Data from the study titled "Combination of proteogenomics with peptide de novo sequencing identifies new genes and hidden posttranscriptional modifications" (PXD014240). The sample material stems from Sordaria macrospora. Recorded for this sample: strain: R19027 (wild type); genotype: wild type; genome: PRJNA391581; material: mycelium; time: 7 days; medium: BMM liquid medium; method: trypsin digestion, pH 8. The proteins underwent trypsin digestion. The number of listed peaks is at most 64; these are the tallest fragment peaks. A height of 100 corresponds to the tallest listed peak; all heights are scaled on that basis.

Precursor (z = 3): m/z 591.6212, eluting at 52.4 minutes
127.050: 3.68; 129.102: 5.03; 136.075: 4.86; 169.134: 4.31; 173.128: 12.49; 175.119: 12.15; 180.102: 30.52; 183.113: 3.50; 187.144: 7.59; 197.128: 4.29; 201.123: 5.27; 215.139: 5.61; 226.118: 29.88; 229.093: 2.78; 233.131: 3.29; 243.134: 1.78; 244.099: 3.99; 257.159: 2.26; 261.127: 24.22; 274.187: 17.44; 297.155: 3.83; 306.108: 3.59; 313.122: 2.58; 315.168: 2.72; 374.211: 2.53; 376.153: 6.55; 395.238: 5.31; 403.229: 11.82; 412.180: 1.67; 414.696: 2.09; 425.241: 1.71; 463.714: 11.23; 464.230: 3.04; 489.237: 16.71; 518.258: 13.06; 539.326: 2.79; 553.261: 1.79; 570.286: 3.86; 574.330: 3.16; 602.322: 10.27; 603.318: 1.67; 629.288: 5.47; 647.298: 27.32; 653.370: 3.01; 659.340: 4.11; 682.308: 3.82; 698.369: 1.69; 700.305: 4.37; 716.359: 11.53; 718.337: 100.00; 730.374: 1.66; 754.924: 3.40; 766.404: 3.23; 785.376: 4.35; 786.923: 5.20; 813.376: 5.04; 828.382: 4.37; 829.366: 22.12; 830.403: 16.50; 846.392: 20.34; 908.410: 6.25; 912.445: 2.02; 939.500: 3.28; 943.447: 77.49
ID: LM[+15.9949]IDLGGNPQAEDEVR (0.99)
Formula: C73H121N21O28S | Monoisotopic mass: 1771.8411 Da | Mass error: +0.4 ppm | Bond coverage: 14 of 15 | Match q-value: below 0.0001 | Protein's organism: Sordaria macrospora
Ion assignments: 175.119 y1 +R | 274.187 y2 +V | 403.229 y3 +E | 518.258 y4 +D | 647.298 y5 +E | 718.337 y6 +A | 846.392 y7 +Q | 943.447 y8 +P | 261.127 b2 +LM[+15.9949] | 374.211 b3 +I | 489.237 b4 +D | 602.322 b5 +L | 659.340 b6 +G | 716.359 b7 +G | 830.403 b8 +N | 257.159 y2-NH3 | 629.288 y5-H2O | 828.382 y7-H2O | 829.366 y7-NH3 | 414.696 y7-H2O++ | 463.714 y8-NH3++ | 197.128 b2-CH4SO | 425.241 b4-CH4SO | 766.404 b8-CH4SO | 813.376 b8-NH3 | 233.131 a2 | 574.330 a5 | 570.286 precursor-CH4SO+++ | 226.118 PQ internal | 229.093 GGN internal | 297.155 PQA internal | 376.153 M[+15.9949]ID internal